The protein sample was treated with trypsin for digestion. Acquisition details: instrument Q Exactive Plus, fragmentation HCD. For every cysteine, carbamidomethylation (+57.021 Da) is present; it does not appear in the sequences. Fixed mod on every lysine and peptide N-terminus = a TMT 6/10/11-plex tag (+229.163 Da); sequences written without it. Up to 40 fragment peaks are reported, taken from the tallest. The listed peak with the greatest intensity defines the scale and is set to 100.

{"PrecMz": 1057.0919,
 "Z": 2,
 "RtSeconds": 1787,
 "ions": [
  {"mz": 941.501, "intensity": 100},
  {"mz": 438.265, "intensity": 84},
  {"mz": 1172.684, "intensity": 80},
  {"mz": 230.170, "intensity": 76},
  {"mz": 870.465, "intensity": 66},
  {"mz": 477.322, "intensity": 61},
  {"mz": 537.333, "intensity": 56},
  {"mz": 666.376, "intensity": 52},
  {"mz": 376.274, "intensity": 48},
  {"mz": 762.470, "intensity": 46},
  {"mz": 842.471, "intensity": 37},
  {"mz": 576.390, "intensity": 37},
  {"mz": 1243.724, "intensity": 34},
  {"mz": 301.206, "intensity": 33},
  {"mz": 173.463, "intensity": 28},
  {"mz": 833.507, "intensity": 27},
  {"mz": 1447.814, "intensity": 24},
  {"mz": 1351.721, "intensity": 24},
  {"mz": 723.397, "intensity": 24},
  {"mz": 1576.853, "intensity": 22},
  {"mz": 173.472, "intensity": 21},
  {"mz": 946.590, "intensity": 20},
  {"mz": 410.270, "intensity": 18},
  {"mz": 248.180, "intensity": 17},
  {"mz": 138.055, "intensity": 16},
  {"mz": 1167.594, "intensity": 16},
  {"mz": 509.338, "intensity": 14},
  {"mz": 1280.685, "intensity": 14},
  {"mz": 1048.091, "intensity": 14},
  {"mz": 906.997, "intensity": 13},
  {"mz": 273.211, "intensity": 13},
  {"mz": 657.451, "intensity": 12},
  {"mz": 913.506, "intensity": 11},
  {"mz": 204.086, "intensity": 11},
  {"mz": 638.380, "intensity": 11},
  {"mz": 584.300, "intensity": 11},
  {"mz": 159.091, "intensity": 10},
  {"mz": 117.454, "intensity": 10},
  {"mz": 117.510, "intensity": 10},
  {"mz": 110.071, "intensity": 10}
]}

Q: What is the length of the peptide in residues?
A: Residue count: 15.

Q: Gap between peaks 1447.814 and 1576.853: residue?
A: The gap amounts to 129.039; the matching residue is glutamate (E) at residue mass 129.043.

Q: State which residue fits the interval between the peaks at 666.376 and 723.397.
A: Peak-to-peak difference 57.021; matches glycine (G), residue mass 57.021.

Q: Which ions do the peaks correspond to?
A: 376.274 = y1, 477.322 = y2, 576.390 = y3, 762.470 = y4, 833.507 = y5, 946.590 = y6, 1172.684 = y8, 1243.724 = y9, 1447.814 = y11, 1576.853 = y12, 906.997 = y14(2+), 301.206 = b1, 438.265 = b2, 537.333 = b3, 666.376 = b4, 723.397 = b5, 870.465 = b6, 941.501 = b7, 1167.594 = b9, 584.300 = b9(2+), 1280.685 = b10, 1351.721 = b11, 273.211 = a1, 410.270 = a2, 509.338 = a3, 638.380 = a4, 842.471 = a6, 913.506 = a7, 1048.091 = precursor-H2O(2+), 110.071 = imm(H), 159.091 = imm(W), 230.170 = whole tag

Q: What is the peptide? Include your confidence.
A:
1. AHVEGFAPELAWVTK (confidence 0.99)

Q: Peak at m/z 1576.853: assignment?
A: The peak at m/z 1576.853 is the ion y12, which here means the last 12 residues (EGFAPELAWVTK), charge 1+.

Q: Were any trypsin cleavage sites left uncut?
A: Zero.

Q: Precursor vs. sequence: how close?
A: Calculation gives m/z 1057.0960, hence an error of -3.8 ppm.